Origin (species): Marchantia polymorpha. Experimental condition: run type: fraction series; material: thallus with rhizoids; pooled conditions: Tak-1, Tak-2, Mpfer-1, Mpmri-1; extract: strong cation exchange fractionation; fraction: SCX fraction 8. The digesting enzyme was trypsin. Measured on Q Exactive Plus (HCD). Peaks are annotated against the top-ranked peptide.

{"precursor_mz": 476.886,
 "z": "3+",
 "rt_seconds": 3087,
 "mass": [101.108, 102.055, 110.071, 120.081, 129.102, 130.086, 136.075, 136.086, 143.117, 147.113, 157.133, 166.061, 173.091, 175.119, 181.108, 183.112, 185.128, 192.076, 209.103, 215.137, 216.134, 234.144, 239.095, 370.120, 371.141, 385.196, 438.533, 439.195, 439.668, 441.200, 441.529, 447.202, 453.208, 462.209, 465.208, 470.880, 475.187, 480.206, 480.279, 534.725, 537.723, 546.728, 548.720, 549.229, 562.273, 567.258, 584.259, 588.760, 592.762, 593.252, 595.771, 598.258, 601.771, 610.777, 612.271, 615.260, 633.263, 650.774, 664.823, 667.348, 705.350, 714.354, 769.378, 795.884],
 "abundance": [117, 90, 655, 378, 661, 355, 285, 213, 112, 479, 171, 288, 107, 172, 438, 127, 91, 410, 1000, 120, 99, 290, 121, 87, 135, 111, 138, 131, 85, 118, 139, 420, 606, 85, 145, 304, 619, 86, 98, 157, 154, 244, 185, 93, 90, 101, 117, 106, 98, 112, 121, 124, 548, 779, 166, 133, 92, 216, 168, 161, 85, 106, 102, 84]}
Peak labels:
209.103  b2
610.777  y12(2+)
129.102  y1-H2O
110.071  imm H
475.187  b10(2+)
453.208  y13(3+)
601.771  y12-H2O(2+)
147.113  y1
181.108  a2
120.081  imm F
130.086  y1-NH3
470.880  prec-H2O(3+)
234.144  y2
548.720  b11(2+)
157.133  IA-CO internal
612.271  b7
598.258  b12(2+)
101.108  imm K
173.091  TA internal
567.258  y11(2+)
216.134  y2-H2O
480.279  y4
185.128  IA internal
Putative peptide: AHSSTAGIADFVSK plus a calcium ion in place of two protons (+37.947 Da), site not determined
Estimated probability: 90%